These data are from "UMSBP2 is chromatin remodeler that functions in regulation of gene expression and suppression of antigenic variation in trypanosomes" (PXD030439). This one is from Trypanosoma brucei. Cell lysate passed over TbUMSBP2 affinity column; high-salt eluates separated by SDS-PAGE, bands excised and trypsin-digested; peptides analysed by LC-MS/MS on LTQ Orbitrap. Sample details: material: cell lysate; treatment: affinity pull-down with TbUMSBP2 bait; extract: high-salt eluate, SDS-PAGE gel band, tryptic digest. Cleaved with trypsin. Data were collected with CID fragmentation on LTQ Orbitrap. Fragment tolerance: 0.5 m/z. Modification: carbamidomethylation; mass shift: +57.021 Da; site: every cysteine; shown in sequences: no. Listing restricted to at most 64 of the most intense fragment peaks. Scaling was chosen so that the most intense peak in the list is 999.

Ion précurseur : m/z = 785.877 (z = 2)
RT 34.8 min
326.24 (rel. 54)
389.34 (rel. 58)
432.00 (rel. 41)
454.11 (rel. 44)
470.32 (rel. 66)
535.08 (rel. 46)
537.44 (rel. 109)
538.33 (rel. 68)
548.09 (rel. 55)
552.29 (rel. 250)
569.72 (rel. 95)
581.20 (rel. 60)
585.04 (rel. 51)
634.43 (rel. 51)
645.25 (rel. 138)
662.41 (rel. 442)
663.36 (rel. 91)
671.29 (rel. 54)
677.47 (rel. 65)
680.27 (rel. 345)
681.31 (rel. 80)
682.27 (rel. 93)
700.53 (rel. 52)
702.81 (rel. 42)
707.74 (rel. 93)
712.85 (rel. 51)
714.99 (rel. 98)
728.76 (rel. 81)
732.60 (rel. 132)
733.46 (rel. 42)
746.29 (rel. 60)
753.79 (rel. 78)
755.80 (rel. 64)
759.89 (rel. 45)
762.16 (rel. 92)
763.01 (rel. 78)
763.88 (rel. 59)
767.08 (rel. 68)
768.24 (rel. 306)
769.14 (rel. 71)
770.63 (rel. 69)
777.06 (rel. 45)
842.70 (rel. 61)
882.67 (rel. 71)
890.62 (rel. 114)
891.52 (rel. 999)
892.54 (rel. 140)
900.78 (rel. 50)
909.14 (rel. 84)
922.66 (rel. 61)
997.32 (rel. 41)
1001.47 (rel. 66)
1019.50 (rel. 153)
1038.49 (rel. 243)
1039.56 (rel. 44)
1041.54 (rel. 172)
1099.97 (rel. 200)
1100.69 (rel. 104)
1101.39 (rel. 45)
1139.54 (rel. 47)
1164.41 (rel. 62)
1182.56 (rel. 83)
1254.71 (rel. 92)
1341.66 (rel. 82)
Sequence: NDSDTFPLEYTIR, 99%
PTMs: none; Monoisotopic mass: 1569.7311 Da; Explained intensity: 45%; Bond coverage: 8 of 12; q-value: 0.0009; Species: Trypanosoma brucei; Neutral mass: 1569.739 Da
Peaks accounted for:
326.24 (rel. 54) ?
389.34 (rel. 58) y3
432.00 (rel. 41) ?
454.11 (rel. 44) ?
470.32 (rel. 66) ?
535.08 (rel. 46) ?
537.44 (rel. 109) ?
538.33 (rel. 68) ?
548.09 (rel. 55) ?
552.29 (rel. 250) y4
569.72 (rel. 95) ?
581.20 (rel. 60) ?
585.04 (rel. 51) ?
634.43 (rel. 51) ?
645.25 (rel. 138) ?
662.41 (rel. 442) y11-H2O(2+) or b6-H2O
663.36 (rel. 91) ?
671.29 (rel. 54) ?
677.47 (rel. 65) ?
680.27 (rel. 345) b6
681.31 (rel. 80) ?
682.27 (rel. 93) ?
700.53 (rel. 52) ?
702.81 (rel. 42) ?
707.74 (rel. 93) ?
712.85 (rel. 51) ?
714.99 (rel. 98) ?
728.76 (rel. 81) y12(2+)
732.60 (rel. 132) ?
733.46 (rel. 42) ?
746.29 (rel. 60) ?
753.79 (rel. 78) ?
755.80 (rel. 64) ?
759.89 (rel. 45) ?
762.16 (rel. 92) ?
763.01 (rel. 78) ?
763.88 (rel. 59) ?
767.08 (rel. 68) ?
768.24 (rel. 306) ?
769.14 (rel. 71) ?
770.63 (rel. 69) ?
777.06 (rel. 45) precursor-H2O(2+)
842.70 (rel. 61) ?
882.67 (rel. 71) ?
890.62 (rel. 114) ?
891.52 (rel. 999) y7
892.54 (rel. 140) y7 isotope
900.78 (rel. 50) ?
909.14 (rel. 84) ?
922.66 (rel. 61) ?
997.32 (rel. 41) ?
1001.47 (rel. 66) b9-H2O
1019.50 (rel. 153) b9
1038.49 (rel. 243) y8
1039.56 (rel. 44) y8 isotope
1041.54 (rel. 172) ?
1099.97 (rel. 200) ?
1100.69 (rel. 104) ?
1101.39 (rel. 45) ?
1139.54 (rel. 47) y9
1164.41 (rel. 62) ?
1182.56 (rel. 83) b10
1254.71 (rel. 92) y10
1341.66 (rel. 82) y11